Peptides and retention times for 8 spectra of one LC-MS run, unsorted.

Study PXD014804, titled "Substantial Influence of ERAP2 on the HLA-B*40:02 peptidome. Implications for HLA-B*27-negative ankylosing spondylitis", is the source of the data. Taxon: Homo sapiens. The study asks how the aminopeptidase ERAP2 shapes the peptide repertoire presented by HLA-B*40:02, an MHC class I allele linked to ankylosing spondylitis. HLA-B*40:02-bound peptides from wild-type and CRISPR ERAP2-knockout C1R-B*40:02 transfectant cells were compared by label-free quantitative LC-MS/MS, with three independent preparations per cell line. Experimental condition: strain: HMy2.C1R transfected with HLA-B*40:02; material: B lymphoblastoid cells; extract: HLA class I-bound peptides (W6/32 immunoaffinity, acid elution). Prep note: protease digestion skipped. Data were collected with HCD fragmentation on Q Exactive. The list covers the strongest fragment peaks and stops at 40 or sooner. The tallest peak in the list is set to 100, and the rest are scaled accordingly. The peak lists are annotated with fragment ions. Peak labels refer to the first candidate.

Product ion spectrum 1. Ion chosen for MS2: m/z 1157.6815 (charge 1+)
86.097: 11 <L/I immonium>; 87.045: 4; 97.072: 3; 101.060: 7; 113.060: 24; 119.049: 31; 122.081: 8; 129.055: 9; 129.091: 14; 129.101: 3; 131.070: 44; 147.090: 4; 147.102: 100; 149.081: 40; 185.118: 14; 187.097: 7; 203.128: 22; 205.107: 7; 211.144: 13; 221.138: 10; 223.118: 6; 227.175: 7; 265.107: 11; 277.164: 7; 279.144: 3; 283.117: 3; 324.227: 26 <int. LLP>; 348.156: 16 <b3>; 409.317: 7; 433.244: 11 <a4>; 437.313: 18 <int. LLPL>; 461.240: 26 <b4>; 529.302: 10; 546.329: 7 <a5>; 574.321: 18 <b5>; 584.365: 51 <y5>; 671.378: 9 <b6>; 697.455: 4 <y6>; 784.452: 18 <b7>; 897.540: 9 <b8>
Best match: AEFLLPLLIE
Confidence in the match: firm, 99%
Next best: none in contention
Recorded at 129.6 min

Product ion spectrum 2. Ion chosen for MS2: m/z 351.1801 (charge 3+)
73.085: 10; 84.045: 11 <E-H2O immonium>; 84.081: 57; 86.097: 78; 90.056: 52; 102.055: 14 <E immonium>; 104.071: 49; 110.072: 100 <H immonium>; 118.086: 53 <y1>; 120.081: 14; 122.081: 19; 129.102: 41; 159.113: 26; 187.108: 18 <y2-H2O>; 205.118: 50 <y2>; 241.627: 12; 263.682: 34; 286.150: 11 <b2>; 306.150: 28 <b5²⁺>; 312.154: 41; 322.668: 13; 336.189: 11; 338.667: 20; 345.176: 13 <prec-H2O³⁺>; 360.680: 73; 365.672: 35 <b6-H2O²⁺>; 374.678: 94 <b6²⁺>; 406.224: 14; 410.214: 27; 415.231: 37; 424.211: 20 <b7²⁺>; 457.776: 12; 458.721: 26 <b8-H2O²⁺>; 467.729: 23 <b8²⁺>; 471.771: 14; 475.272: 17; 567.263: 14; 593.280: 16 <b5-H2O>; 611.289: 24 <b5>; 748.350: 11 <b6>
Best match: RESHTHVSV
Confidence in the match: firm, 99%
Next best: none in contention
Recorded at 15.9 min

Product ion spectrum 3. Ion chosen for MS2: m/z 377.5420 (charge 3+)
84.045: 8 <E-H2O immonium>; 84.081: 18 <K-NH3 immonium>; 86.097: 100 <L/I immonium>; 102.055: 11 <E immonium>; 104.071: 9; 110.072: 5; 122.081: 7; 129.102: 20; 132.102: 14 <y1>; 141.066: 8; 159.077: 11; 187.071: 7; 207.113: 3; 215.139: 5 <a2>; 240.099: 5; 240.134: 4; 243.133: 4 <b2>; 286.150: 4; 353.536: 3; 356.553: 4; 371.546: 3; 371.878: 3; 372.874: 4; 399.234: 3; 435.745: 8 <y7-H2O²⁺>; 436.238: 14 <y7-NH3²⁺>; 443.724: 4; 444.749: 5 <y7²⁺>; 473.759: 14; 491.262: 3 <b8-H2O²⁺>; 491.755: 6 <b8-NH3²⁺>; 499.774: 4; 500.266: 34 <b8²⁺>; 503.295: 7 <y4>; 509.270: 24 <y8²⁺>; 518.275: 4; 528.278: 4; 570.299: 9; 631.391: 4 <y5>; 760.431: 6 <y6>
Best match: IEQEKQRSL
Confidence in the match: firm, 99%
Next best: none in contention
Recorded at 23.5 min

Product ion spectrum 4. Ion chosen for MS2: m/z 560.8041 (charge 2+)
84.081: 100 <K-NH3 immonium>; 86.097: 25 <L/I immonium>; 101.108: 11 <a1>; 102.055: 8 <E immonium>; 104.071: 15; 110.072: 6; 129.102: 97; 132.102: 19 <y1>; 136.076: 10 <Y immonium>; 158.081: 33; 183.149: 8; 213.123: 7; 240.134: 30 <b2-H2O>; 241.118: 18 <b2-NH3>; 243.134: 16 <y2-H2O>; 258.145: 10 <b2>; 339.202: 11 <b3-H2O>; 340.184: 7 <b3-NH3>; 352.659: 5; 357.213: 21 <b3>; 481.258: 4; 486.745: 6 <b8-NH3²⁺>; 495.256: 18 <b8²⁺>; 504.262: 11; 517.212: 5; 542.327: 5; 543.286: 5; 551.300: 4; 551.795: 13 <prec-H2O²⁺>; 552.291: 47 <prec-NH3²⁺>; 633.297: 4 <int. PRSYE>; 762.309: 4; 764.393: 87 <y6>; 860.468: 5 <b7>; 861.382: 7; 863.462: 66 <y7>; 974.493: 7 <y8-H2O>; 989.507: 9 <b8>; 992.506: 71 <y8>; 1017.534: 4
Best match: KEVPRSYEL
Confidence in the match: firm, 99%
Next best: none in contention
Recorded at 41.5 min

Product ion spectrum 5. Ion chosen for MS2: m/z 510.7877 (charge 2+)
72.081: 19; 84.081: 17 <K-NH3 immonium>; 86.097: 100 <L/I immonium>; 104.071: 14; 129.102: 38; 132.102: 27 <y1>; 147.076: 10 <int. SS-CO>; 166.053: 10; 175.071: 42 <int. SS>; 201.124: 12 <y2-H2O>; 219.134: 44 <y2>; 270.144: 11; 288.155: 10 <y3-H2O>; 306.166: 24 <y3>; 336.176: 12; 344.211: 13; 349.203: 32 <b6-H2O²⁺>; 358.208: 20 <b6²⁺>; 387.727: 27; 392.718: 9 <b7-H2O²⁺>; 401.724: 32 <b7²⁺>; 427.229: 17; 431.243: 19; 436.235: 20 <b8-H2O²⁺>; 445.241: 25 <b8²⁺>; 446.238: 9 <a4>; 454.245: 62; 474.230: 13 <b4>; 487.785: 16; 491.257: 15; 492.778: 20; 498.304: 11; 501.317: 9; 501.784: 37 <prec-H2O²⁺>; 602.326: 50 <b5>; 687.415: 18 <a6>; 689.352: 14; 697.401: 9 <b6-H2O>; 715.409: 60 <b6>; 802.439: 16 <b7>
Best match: RESTKISSL
Confidence in the match: firm, 99%
Next best: none in contention
Recorded at 32.0 min

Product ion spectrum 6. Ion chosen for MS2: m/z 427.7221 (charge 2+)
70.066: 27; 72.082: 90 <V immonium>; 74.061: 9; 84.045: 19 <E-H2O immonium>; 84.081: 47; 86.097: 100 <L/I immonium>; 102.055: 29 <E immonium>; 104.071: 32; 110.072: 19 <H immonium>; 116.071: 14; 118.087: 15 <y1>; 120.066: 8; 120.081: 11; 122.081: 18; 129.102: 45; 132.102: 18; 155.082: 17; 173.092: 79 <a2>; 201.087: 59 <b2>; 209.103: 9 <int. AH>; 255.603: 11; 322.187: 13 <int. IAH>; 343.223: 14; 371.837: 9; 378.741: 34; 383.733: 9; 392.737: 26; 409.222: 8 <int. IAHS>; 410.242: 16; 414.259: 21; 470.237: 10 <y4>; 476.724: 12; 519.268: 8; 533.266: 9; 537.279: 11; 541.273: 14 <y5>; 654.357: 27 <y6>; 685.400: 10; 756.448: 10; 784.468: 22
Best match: AEIAHSQV
Confidence in the match: firm, 99%
Next best: none in contention
Recorded at 28.0 min

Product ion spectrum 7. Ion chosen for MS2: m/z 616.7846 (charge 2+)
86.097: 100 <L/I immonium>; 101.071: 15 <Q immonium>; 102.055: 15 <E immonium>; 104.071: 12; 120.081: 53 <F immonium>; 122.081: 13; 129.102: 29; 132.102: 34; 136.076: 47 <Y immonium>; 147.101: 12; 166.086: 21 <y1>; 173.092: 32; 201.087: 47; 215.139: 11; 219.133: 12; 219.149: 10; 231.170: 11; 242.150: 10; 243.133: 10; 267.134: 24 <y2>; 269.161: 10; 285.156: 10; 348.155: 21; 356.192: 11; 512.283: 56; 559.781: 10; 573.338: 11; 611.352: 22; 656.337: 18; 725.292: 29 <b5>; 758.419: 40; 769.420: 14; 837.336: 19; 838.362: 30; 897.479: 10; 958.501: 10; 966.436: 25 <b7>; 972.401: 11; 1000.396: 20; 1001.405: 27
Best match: REM(ox)YELQTF
Confidence in the match: firm, 99%
Next best: none in contention
Recorded at 65.9 min

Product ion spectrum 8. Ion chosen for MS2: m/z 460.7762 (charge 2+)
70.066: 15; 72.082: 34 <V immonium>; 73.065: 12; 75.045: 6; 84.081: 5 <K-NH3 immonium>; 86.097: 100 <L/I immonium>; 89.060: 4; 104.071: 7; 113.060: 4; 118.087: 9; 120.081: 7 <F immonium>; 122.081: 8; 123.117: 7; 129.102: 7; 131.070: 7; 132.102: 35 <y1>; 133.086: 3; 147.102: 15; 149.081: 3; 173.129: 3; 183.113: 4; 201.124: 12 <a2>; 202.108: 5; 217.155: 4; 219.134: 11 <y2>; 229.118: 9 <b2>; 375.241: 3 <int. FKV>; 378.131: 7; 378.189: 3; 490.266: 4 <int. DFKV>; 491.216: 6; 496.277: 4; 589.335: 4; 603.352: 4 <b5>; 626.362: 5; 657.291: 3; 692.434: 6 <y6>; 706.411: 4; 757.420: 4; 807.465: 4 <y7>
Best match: LDFKVVSL
Confidence in the match: firm, 99%
Next best: none in contention
Recorded at 86.5 min